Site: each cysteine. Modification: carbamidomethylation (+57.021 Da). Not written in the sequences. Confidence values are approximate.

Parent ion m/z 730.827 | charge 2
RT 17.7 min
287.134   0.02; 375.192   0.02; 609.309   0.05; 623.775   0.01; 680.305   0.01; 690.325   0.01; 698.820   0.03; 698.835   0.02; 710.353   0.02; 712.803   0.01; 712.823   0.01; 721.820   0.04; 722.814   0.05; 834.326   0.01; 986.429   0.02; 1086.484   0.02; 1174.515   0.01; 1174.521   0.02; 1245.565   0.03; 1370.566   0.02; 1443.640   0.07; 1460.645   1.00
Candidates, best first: {"TNASTEM[Oxidation]TPHGGNK": 0.99}
Calculated monoisotopic mass: 1459.6362 Da | Cleavages seen: 7 of 13 | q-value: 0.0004 | Stretches of unproven order: S4-T5, E6-M7, P9-H10, G11-K14
Interpreted peaks:
  287.134 b3
  375.192 y4
  609.309 y6
  680.305 y13(2+)
  698.820 prec-CH4SO(2+)
  710.353 y7
  721.820 prec-H2O(2+)
  834.326 b8-H2O
  986.429 y9
  1174.515 y11
  1245.565 y12
  1460.645 prec

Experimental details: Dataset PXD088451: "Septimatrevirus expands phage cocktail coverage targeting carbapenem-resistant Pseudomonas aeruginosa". Proteolytic enzyme: trypsin. Spectra were acquired on timsTOF HT.